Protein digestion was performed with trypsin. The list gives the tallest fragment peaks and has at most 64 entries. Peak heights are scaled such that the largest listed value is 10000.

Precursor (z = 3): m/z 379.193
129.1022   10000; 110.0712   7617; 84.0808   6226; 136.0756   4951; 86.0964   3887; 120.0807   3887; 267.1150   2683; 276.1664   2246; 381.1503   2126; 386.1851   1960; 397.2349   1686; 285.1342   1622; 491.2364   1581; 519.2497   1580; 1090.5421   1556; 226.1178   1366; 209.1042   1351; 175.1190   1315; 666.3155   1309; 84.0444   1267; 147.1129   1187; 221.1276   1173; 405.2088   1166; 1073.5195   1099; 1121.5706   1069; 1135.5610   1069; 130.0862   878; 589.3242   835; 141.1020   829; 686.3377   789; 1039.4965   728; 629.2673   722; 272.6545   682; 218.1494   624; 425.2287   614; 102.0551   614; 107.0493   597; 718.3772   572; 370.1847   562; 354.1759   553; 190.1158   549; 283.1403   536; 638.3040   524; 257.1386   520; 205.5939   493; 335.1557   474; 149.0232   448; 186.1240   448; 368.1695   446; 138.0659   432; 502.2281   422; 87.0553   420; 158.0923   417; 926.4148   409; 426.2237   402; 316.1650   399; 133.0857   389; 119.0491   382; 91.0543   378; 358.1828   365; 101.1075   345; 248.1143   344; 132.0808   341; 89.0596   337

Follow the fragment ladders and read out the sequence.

With m/z 379.193 and charge 3+, the precursor has a neutral mass of 1134.557 Da.

y series, read from the C-terminus, beginning at water plus a proton (19.018):
y1 175.1190: +156.1012 = R
y2 276.1664: +101.0474 = T
y3 405.2088: +129.0424 = E
y4 519.2497: +114.0409 = N
y5 666.3155: +147.0658 = F
What remains between the final y ion and the whole peptide (MH+)? 469.25 = an unassigned stretch

Reading, N- to C-terminus: [469.25 Da]FNETR (unresolved stretches are given as masses).

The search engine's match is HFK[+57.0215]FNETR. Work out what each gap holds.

HFK[+57.0215] accounts for the 469.25 gap (calc. 469.244).
The whole peptide comes to 1134.557 Da, against 1134.557 measured.

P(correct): 90%
Fragment ions: [(110.07, "Imm-H"), (120.08, "Imm-F"), (276.17, "y(2)+"), (285.13, "b(2)+"), (519.25, "y(4)+"), (175.12, "y(1)+"), (666.32, "y(5)+"), (84.04, "Imm-E-H2O"), (405.21, "y(3)+"), (1135.56, "parent+"), (102.06, "Imm-E"), (257.14, "a(2)+"), (502.23, "y(4)-NH3+"), (87.06, "Imm-N"), (158.09, "y(1)-NH3+"), (426.22, "y(6)++")]